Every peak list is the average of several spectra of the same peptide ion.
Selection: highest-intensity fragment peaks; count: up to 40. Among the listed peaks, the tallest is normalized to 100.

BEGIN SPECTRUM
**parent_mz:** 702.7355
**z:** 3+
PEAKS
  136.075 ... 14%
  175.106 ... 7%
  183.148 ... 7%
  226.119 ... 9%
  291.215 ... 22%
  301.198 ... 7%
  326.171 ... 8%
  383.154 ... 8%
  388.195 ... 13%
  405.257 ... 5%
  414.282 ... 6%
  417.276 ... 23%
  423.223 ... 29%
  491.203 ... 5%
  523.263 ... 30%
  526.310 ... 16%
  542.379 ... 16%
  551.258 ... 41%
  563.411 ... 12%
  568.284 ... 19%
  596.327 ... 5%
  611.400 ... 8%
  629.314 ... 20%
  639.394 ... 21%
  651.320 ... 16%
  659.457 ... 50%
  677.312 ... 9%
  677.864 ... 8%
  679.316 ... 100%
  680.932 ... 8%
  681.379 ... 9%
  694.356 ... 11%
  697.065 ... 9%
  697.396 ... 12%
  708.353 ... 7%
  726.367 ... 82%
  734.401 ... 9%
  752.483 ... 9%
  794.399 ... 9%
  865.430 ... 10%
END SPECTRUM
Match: (itraq4)-NGPLIIYENDNGVK(itraq4)K(itraq4)
P(correct): 99%
Modified residues: an iTRAQ 4-plex tag on the N-terminus, an iTRAQ 4-plex tag on K14 and an iTRAQ 4-plex tag on K15
Chemical formula: C86[13C]9H156N23[15N]3O27
Share of listed intensity explained: 24%
Cleavages seen: 7 of 14
Residues whose order the peaks leave open: N1-L4, E8-D10, N11-V13
Peak identities: immonium Y = 136.075, y1 = 291.215, y5^2 = 417.276, b4 = 526.310, y2 = 563.411, y8^2 = 596.327, a5 = 611.400, b5 = 639.394, y9^2 = 677.864, precursor-NH3^3 = 697.065, precursor-NH3^3 M+1 = 697.396, y10^2 = 734.401, b6 = 752.483

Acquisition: Material from Plasmodium falciparum was analysed. Fragmentation was done with HCD.